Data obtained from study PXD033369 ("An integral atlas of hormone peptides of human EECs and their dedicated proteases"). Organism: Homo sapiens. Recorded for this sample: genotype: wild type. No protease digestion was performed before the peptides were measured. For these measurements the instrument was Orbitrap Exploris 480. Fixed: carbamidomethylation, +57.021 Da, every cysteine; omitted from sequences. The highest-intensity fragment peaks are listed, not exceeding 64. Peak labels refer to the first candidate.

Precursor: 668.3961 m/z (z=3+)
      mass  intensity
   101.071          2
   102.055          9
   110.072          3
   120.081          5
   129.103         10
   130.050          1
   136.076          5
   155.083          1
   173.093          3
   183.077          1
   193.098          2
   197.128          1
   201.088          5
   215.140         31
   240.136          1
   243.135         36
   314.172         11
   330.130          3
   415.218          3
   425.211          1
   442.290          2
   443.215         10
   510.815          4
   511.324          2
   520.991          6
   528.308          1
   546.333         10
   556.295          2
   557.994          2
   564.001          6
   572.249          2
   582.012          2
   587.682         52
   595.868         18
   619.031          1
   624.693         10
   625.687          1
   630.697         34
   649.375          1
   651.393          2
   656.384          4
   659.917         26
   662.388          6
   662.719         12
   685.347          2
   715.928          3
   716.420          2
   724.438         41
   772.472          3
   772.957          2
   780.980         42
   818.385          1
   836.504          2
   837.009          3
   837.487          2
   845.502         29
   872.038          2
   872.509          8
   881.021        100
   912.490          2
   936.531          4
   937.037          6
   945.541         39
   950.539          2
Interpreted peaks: immonium Q (101.071), immonium E (102.055), immonium H (110.072), internal-EA-CO (173.093), internal-EA-H2O (183.077), internal-EA (201.088), a2 (215.140), b2 (243.135), b3 (314.172), internal-EAE (330.130), a4 (415.218), y7++ (442.290), b4 (443.215), y8++ (510.815), a5 (528.308), y9++ (546.333), b5 (556.295), y14+++ (564.001), y15+++ (587.682), y10++ (595.868), y16+++ (630.697), y11++ (659.917), parent-H2O+++ (662.388), parent-NH3+++ (662.719), b6 (685.347), y12-NH3++ (715.928), y12++ (724.438), y13-NH3++ (772.472), y13++ (780.980), y14-H2O++ (836.504), y14-H2O++ isotope (837.009), y14++ (845.502), y15-NH3++ (872.509), y15++ (881.021), y16-H2O++ (936.531), y16-NH3++ (937.037), y16++ (945.541)
Plausible peptides:
#1 IEAELEKVAHQLQALRR-(-0.98), probability 90%
Calculated mass: 2002.1436 Da | Share of listed intensity explained: 88% | Bond coverage: 10 of 16 | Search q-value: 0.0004 | Source protein: Chromogranin-A (CHGA, P10645) | Taxon: Homo sapiens | Measured neutral mass: 2002.166 Da | Order taken from the database: Q11-R17